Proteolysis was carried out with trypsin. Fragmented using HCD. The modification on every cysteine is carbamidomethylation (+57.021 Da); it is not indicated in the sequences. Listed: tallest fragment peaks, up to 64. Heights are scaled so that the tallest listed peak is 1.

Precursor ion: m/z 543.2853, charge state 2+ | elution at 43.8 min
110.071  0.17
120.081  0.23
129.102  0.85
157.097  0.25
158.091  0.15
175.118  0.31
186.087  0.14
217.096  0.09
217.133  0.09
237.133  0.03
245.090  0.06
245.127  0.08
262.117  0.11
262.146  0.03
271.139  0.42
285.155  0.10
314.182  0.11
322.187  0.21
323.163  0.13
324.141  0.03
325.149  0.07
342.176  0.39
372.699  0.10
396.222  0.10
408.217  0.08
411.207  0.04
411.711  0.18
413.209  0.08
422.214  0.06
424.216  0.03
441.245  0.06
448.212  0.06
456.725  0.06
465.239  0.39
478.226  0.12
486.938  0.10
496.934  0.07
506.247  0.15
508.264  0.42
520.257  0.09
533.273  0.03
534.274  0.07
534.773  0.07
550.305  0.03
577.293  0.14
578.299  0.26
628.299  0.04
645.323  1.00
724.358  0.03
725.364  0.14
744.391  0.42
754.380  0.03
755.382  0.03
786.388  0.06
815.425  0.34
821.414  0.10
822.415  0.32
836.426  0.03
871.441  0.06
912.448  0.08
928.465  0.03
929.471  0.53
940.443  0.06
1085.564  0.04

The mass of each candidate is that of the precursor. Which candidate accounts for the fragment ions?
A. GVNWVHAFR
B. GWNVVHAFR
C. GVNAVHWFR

Option C.

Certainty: very high
Annotated peaks:
645.323: y4
129.102: a2
929.471: y7
271.139: b3
744.391: y5
508.264: y3
342.176: b4
465.239: y7++
815.425: y6
175.118: y1
578.299: b6
157.097: b2
120.081: imm F
322.187: y2
110.071: imm H
158.091: y1-NH3
186.087: int(NA)
323.163: y4++
314.182: a4
372.699: y5++
285.155: int(VNA)
912.448: y7-NH3
408.217: y6++
325.149: b4-NH3
534.773: prec-NH3++
534.274: prec-H2O++
422.214: int(NAVH)
456.725: y7-NH3++
441.245: b5
628.299: y4-NH3
1085.564: prec
550.305: a6
237.133: int(VH)
424.216: b5-NH3
324.141: int(HW)